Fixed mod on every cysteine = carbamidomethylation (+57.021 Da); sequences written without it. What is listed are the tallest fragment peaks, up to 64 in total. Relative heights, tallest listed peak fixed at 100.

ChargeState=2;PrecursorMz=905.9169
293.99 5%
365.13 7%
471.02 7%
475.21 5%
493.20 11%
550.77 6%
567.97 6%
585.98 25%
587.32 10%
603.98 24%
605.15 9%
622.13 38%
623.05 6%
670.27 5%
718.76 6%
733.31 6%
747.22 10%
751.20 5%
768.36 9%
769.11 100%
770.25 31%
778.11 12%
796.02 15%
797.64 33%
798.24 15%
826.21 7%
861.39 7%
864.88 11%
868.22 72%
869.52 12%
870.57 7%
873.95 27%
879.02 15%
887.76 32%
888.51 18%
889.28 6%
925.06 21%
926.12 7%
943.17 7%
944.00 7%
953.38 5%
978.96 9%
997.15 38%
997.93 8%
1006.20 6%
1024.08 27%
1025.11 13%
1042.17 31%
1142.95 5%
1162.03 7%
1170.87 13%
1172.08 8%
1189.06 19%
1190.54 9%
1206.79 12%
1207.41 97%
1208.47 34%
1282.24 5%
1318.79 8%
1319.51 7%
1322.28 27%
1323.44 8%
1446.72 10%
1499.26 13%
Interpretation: ESTGNDPLEVFEQAM[Oxidation]K
Match probability: 0.99
Elemental formula: C76H119N19O30S; Precursor error: +5.6 ppm; Explained intensity: 67%; Bond coverage: 12 of 15; From protein: Small ribosomal subunit protein uS7 (rpsG, A0A2T5IPA7); Position in protein: 52-67; Neutral mass: 1809.819 Da; Residues the ladder does not order: E1-S2, P7-L8, M15-K16
Fragment matches:
769.11,y6
1207.41,y10
868.22,y7
997.15,y8
622.13,y5
1208.47,y10 13C
797.64,y14++
1042.17,b10
770.25,y6 13C
1322.28,y11
1024.08,b10-H2O
585.98,b6-H2O
603.98,b6
925.06,b9-H2O
796.02,b8-H2O
1025.11,b10-H2O 13C
1499.26,b14-H2O
493.20,y4
747.22,y13++
605.15,b6 13C
1323.44,y11 13C
471.02,b5-H2O
365.13,y3
943.17,b9
718.76,y12++
623.05,y5 13C
751.20,y6-H2O
293.99,y2

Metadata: This one is from Trichococcus patagoniensis. Conditions of this sample: strain: DSM 18806T; material: cells; treatment: growth at 0 °C; extract: French press lysate, in-gel tryptic digest; fraction: gel slice d. The protein sample was treated with trypsin for digestion. Precursors were fragmented using CID; instrument: LTQ Orbitrap. Fragments were measured at unit resolution, so match them within 0.5 m/z.